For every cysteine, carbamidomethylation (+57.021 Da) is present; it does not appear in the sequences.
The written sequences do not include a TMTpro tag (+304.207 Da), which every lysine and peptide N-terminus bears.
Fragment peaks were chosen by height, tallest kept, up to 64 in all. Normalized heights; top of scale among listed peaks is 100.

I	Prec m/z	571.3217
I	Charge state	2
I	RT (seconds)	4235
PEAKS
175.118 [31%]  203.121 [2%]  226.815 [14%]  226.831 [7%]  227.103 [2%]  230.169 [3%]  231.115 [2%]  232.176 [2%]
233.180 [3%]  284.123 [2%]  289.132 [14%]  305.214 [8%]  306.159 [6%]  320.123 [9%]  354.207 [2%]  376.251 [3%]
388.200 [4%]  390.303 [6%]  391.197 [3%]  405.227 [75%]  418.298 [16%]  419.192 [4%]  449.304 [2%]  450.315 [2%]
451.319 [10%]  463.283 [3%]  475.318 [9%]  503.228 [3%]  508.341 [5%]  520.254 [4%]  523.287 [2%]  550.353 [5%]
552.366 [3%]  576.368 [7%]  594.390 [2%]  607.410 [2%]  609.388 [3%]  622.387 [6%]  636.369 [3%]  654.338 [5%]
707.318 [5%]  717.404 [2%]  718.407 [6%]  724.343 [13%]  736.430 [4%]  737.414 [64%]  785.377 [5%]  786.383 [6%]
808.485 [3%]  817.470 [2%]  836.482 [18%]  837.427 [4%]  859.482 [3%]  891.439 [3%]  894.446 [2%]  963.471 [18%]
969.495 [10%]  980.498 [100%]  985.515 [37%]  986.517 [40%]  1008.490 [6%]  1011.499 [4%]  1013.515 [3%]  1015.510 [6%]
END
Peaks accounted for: 175.118 -> y1 +R, 306.159 -> y2 +M, 405.227 -> y3 +V, 520.254 -> y4 +D, 724.343 -> y6 +GF, 418.298 -> b1 +I, 475.318 -> b2 +G, 622.387 -> b3 +F, 737.414 -> b4 +D, 836.482 -> b5 +V, 289.132 -> y2-NH3, 388.200 -> y3-NH3, 503.228 -> y4-NH3, 707.318 -> y6-NH3, 390.303 -> a1, 594.390 -> a3, 808.485 -> a5, 203.121 -> VM-CO internal, 231.115 -> VM internal, 320.123 -> GFD internal, 419.192 -> GFDV internal, 305.214 -> tag ion
Hits:
1. IGFDVMR (0.99)
PTMs: only the fixed ones
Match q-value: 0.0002
Source protein: Putative pseudouridylate synthase (Bd3264, Q6MIA3)
Position in protein: 182-188
Taxon: Bdellovibrio bacteriovorus
Precursor neutral mass: 1140.629 Da
Order taken from the database: none
Another precursor seems to contribute: YADMLAMSAK (3+), giving 451.319 -> y1, 609.388 -> y3, 654.338 -> b3, 785.377 -> b4, 969.495 -> b6

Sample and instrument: Organism: Bdellovibrio bacteriovorus HD100. Sample conditions: strain: HD100 and K-12 MG1655; material: cell pellet; genotype: wild type; medium: Ca/HEPES buffer. Protease for the digest: trypsin. The data come from Orbitrap Fusion Lumos.